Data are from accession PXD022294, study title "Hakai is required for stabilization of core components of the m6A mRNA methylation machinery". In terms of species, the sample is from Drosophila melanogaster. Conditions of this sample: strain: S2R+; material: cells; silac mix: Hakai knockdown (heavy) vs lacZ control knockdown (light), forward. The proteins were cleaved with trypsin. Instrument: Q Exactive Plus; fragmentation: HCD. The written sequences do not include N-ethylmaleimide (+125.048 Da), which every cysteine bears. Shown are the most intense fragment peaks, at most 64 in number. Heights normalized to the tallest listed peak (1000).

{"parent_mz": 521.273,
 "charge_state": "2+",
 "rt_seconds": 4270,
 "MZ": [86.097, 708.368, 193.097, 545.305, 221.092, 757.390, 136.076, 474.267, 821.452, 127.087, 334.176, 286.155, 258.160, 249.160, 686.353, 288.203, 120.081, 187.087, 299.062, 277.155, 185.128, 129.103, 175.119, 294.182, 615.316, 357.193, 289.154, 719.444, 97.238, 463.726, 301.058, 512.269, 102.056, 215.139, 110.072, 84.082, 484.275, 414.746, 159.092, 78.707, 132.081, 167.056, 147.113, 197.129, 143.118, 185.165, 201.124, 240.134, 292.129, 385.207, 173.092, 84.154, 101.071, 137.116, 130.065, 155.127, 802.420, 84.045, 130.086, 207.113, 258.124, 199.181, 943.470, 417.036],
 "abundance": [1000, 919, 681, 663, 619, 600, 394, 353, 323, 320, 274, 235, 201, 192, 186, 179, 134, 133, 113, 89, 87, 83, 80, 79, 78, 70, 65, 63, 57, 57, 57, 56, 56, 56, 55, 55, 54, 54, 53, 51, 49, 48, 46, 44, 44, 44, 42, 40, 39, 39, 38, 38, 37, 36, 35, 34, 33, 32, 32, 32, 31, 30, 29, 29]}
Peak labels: 175.119 y1+ +R, 288.203 y2+ +L, 474.267 y4+ +GE, 545.305 y5+ +A, 708.368 y6+ +Y, 821.452 y7+ +L, 221.092 b2+ +GY, 334.176 b3+ +L, 193.097 a2+, 512.269 precursor-H2O++, 249.160 int. YL-CO, 277.155 int. YL, 292.129 int. YAG, 84.045 imm(E-H2O), 86.097 imm(L/I), 102.056 imm(E), 136.076 imm(Y)
Best candidate: GYLYAGELR
Confidence in the match: almost certain, 99%
Modified residues: none | Chemical formula: C48H72N12O14 | Monoisotopic mass: 1040.5291 Da | Intensity explained: 61% | Backbone bonds with an ion: 6 of 8 | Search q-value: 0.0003 | Observed mass: 1040.531 Da | Residues the ladder does not order: G1-Y2, G6-E7